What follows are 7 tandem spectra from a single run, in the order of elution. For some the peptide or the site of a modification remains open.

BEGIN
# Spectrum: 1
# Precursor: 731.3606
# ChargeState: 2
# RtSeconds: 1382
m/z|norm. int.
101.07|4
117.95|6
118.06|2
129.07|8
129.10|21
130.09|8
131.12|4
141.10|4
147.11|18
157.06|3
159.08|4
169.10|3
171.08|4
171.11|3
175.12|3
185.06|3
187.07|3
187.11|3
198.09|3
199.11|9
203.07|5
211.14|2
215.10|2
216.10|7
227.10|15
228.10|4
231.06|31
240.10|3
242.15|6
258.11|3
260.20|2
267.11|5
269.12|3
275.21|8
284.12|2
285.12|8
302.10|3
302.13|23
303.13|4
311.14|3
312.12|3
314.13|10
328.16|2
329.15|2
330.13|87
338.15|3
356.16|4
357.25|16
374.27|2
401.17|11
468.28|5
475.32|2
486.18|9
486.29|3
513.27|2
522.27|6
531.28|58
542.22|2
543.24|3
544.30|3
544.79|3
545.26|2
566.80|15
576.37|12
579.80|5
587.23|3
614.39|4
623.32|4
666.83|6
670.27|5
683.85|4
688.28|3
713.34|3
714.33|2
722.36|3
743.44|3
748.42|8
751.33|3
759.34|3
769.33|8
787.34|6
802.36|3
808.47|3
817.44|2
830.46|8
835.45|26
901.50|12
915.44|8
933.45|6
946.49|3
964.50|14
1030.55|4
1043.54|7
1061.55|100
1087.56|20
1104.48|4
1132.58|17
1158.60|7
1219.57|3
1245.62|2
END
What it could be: {"GASSAGEASEKEPLK with an M+1 precursor": "90%"}
Theoretical neutral mass: 1459.7155 Da | Cleavages seen: 13 of 14 | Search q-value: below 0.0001 | Residues whose order the peaks leave open: G1-A2
Fragment annotation:
147.11  y1
260.20  y2
357.25  y3
486.29  y4
614.39  y5
743.44  y6
830.46  y7
901.50  y8
1030.55  y9
1087.56  y10
1158.60  y11
579.80  y11^2
1245.62  y12
623.32  y12^2
666.83  y13^2
129.07  b2
216.10  b3
303.13  b4
1104.48  b12
129.10  y1-H2O
130.09  y1-NH3
468.28  y4-H2O
198.09  b3-H2O
285.12  b4-H2O
356.16  b5-H2O
542.22  b7-H2O
101.07  a2
722.36  precursor-NH3^2
240.10  int AGE-H2O
258.11  int AGE
329.15  int AGEA
Another precursor seems to contribute: DDVAPESGDTTVKK (2+), giving b2 231.06, y2 275.21, b3 330.13, y3 374.27, b4 401.17, y4 475.32, y5 576.37, y7 748.42, y8 835.45, y9 964.50, y10 1061.55, y11 1132.58

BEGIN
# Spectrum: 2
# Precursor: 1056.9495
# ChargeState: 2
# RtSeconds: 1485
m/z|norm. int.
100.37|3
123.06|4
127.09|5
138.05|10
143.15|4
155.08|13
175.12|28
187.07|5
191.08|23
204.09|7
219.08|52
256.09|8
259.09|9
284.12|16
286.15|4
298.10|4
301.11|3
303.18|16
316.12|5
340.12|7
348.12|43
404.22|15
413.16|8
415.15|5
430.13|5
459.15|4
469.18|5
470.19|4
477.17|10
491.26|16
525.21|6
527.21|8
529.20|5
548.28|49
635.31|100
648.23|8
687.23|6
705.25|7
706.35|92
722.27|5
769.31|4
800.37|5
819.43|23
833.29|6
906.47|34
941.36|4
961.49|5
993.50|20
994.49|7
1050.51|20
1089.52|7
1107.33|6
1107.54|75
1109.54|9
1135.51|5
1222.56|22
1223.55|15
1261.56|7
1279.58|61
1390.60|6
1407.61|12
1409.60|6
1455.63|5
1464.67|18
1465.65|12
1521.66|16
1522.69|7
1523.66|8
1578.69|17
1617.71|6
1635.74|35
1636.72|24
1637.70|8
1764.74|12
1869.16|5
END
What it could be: {"M(ox)AEEGGGGQGDGGSSLASGSTQR with an M+1 precursor": "99%"}
Theoretical neutral mass: 2110.8822 Da | Cleavages seen: 20 of 22 | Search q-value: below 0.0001 | Residues whose order the peaks leave open: M1-A2
Fragment annotation:
175.12  y1
303.18  y2
404.22  y3
491.26  y4
548.28  y5
635.31  y6
706.35  y7
819.43  y8
906.47  y9
993.50  y10
1050.51  y11
1107.54  y12
1222.56  y13
1279.58  y14
1464.67  y16
1578.69  y18
1635.74  y19
219.08  b2
348.12  b3
477.17  b4
648.23  b7
705.25  b8
286.15  y2-NH3
1089.52  y12-H2O
1261.56  y14-H2O
1617.71  y19-H2O
155.08  b2-CH4SO
284.12  b3-CH4SO
413.16  b4-CH4SO
459.15  b4-H2O
470.19  b5-CH4SO
527.21  b6-CH4SO
687.23  b8-H2O
769.31  b9-CH4SO
941.36  b11-CH4SO
191.08  a2
187.07  int EG
259.09  int EE
298.10  int EEG-H2O
301.11  int QGD
316.12  int EEG

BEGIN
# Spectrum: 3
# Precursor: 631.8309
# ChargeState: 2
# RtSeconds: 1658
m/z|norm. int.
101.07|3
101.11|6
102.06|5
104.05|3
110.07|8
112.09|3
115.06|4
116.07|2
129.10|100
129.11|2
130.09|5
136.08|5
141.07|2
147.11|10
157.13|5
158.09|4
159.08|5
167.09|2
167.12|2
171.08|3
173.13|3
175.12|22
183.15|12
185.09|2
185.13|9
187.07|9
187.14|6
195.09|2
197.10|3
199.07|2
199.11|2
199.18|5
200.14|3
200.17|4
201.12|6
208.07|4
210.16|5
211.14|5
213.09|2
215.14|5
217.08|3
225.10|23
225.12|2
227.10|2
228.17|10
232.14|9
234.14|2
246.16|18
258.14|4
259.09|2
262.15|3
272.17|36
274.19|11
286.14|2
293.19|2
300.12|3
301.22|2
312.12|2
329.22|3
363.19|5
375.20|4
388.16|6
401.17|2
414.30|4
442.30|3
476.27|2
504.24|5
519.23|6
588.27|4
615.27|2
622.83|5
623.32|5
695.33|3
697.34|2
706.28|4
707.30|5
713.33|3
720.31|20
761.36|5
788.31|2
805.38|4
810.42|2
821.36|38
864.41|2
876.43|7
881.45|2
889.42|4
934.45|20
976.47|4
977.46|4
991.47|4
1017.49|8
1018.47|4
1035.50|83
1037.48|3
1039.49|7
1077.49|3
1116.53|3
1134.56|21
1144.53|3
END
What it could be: {"KVTLTSEEEAR": "99%"}
Theoretical neutral mass: 1261.6514 Da | Cleavages seen: 9 of 10 | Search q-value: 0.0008 | Residues whose order the peaks leave open: S6-E7
Fragment annotation:
175.12  y1
246.16  y2
375.20  y3
504.24  y4
720.31  y6
821.36  y7
934.45  y8
1035.50  y9
1134.56  y10
228.17  b2
329.22  b3
442.30  b4
158.09  y1-NH3
615.27  y5-H2O
1017.49  y9-H2O
1018.47  y9-NH3
210.16  b2-H2O
211.14  b2-NH3
101.11  a1
200.17  a2
301.22  a3
414.30  a4
622.83  precursor-H2O^2
623.32  precursor-NH3^2
102.06  E immonium
112.09  R-NH3 immonium
129.11  R immonium

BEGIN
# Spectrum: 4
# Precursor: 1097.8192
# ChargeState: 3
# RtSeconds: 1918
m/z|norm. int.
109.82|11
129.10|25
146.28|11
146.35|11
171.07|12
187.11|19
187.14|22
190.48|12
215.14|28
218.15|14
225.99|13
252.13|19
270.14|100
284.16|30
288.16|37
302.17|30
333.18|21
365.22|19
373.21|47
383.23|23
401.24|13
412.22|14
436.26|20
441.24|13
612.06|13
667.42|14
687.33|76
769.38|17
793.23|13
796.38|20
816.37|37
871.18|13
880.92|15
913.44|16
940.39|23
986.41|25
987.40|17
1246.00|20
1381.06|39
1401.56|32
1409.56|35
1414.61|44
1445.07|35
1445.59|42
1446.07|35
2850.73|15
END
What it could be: {"VSTLAGPSSDDENEEESKPEKEDEPQEDAK with an M+2 precursor": "80%", "VSTLAGPSSDDEN(deam)EEESKPEKEDEPQEDAK with an M+1 precursor": "10%"}
A deamidated peptide is hard to tell from a heavier isotope of the unmodified one.
Fragment annotation, assuming the first:
218.15  y2
333.18  y3
687.33  y6
816.37  y7
1414.61  y12
1381.06  y24^2
1409.56  y25^2
187.11  b2
288.16  b3
401.24  b4
129.10  y1-H2O
270.14  b3-H2O
383.23  b4-H2O
284.16  int STL-H2O
302.17  int STL
373.21  int STLA

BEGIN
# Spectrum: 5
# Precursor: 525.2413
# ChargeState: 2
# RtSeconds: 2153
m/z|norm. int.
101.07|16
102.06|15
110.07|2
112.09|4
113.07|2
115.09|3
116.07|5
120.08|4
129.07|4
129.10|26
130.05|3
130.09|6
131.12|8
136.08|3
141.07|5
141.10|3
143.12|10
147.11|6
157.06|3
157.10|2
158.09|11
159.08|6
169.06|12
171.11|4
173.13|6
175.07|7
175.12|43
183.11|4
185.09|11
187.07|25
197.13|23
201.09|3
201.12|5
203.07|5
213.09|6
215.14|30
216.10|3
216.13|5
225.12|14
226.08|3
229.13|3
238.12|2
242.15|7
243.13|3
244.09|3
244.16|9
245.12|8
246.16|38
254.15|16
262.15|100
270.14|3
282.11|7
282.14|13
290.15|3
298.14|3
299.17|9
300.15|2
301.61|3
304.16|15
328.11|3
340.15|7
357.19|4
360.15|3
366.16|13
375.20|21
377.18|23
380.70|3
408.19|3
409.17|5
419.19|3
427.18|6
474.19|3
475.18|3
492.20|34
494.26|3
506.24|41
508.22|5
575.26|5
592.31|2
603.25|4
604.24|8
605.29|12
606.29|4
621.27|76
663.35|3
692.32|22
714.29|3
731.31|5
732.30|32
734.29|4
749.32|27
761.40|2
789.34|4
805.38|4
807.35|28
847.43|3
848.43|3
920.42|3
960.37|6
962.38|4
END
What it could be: {"ELDSLN(deam)SDR": "99%"}
Theoretical neutral mass: 1048.4673 Da | Cleavages seen: 7 of 8 | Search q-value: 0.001 | Residues whose order the peaks leave open: E1-L2
Fragment annotation:
175.12  y1
290.15  y2
377.18  y3
492.20  y4
605.29  y5
692.32  y6
807.35  y7
243.13  b2
158.09  y1-NH3
360.15  y3-NH3
474.19  y4-H2O
475.18  y4-NH3
789.34  y7-H2O
225.12  b2-H2O
340.15  b3-H2O
427.18  b4-H2O
102.06  a1
215.14  a2
112.09  R-NH3 immonium

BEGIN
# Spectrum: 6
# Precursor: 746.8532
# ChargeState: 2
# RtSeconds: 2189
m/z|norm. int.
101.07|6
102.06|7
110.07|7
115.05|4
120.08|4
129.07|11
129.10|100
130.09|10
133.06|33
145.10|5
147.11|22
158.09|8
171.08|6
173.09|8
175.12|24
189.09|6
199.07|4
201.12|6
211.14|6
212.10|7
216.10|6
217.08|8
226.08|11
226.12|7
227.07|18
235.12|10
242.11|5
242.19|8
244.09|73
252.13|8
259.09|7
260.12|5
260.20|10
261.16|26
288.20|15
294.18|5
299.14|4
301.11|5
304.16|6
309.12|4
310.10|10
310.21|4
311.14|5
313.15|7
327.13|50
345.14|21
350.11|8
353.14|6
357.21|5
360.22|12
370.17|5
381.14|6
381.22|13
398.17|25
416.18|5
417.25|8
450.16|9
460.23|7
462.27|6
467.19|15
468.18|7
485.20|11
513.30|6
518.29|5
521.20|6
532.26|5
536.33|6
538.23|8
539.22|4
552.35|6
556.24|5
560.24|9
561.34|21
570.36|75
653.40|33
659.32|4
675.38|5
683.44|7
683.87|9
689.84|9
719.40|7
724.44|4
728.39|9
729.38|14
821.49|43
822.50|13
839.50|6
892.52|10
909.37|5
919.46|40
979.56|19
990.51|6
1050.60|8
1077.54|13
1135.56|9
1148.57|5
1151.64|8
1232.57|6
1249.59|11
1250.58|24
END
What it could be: {"DQTASAPAT(ph)PLVNK": "99%"}
Theoretical neutral mass: 1491.6970 Da | Cleavages seen: 9 of 13 | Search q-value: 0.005 | Residues whose order the peaks leave open: D1-Q2, P7-T9, P10-L11
Fragment annotation:
147.11  y1
261.16  y2
360.22  y3
570.36  y5
919.46  y8
460.23  y8^2
990.51  y9
1077.54  y10
1148.57  y11
244.09  b2
345.14  b3
416.18  b4
1232.57  b12
129.10  y1-H2O
130.09  y1-NH3
653.40  y6-H3PO4
724.44  y7-H3PO4
821.49  y8-H3PO4
892.52  y9-H3PO4
979.56  y10-H3PO4
1050.60  y11-H3PO4
1151.64  y12-H3PO4
226.08  b2-H2O
227.07  b2-NH3
327.13  b3-H2O
398.17  b4-H2O
485.20  b5-H2O
556.24  b6-H2O
216.10  a2
145.10  int TA-CO
173.09  int TA
211.14  int PL
242.11  int TAS-H2O
260.12  int TAS
310.21  int PLV
350.11  int PAT(ph)
560.24  int PAT(ph)PL
659.32  int PAT(ph)PLV
101.07  Q immonium

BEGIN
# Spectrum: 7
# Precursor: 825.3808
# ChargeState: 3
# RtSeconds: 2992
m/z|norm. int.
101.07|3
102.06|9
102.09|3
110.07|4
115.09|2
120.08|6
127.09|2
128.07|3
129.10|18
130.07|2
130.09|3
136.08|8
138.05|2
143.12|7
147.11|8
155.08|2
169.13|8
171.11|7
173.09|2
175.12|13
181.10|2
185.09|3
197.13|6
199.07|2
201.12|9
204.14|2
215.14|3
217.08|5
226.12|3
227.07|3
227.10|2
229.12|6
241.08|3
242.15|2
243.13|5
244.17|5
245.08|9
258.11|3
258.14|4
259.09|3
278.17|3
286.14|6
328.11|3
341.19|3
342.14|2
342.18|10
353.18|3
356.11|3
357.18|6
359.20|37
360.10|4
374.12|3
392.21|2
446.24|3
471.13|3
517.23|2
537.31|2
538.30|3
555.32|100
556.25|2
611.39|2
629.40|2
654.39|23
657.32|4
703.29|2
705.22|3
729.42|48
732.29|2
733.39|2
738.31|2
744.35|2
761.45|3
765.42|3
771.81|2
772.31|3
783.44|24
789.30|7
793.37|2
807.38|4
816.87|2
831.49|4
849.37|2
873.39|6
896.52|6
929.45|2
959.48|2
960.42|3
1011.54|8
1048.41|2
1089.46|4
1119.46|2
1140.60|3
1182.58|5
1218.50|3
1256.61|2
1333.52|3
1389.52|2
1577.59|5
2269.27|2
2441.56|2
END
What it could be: {"VADAKGDSESEEDEDLEVPVPSR with an M+1 precursor": "99%"}
Theoretical neutral mass: 2472.1140 Da | Cleavages seen: 17 of 22 | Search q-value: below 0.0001 | Residues whose order the peaks leave open: V1-A2, K5-D7, P19-V20, P21-S22
Fragment annotation:
175.12  y1
359.20  y3
555.32  y5
278.17  y5^2
654.39  y6
783.44  y7
896.52  y8
1011.54  y9
1140.60  y10
171.11  b2
286.14  b3
357.18  b4
657.32  b7
744.35  b8
873.39  b9
960.42  b10
1089.46  b11
1218.50  b12
1333.52  b13
1577.59  b15
789.30  b15^2
341.19  y3-H2O
342.18  y3-NH3
537.31  y5-H2O
538.30  y5-NH3
765.42  y7-H2O
143.12  a2
258.14  a3
169.13  int VP-CO
185.09  int PS
197.13  int VP
199.07  int SE-H2O
201.12  int DL-CO
215.14  int LE-CO
217.08  int SE
227.07  int ED-H2O
229.12  int DL
241.08  int EE-H2O
243.13  int LE
245.08  int ED
258.11  int ADA
259.09  int EE
356.11  int EED-H2O
360.10  int DED
374.12  int EED
102.06  E immonium

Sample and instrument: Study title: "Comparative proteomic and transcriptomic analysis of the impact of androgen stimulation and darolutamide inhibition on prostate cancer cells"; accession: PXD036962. Sampled organism(s): Homo sapiens. Sample details: strain: VCaP; material: prostate cancer cell line. Peptides were produced with trypsin as the protease. Which instrument and fragmentation? Q Exactive Plus and HCD.